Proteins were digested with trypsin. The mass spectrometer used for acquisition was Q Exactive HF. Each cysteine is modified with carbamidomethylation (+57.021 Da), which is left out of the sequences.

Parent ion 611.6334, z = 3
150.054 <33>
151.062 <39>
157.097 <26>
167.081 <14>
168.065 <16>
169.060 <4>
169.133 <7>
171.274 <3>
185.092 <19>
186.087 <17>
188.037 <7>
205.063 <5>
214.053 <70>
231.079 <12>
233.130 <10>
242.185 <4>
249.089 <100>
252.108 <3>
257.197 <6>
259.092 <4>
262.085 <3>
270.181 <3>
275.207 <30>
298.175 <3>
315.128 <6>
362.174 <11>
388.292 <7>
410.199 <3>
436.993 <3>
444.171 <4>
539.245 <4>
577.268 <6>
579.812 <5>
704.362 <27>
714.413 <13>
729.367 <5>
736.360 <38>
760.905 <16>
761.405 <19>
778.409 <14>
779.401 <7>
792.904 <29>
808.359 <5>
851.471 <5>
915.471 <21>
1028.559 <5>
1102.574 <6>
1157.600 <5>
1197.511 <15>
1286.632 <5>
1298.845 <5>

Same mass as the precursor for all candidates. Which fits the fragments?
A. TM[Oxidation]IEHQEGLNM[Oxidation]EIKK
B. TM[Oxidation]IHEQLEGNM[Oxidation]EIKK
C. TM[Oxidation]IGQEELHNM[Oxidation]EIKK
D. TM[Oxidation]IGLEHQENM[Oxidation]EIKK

TM[Oxidation]IGQEELHNM[Oxidation]EIKK, choice C. The matched b and y ions number 7 for A, 7 for B, 11 for C and 7 for D.

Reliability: confident
Peak assignments:
ion	m/z
b2-64	185.092
b2-18	231.079
b2	249.089
y2-18	257.197
y2	275.207
b3-64	298.175
int. GQE	315.128
b3	362.174
y3	388.292
int. GQEE	444.171
y12-64^2+	704.362
y6-64	714.413
y12^2+	736.360
y13-64^2+	760.905
y13-64^2+ M+1	761.405
y6	778.409
y13^2+	792.904
y7-64	851.471
y7	915.471
y8	1028.559
y9	1157.600
y10	1286.632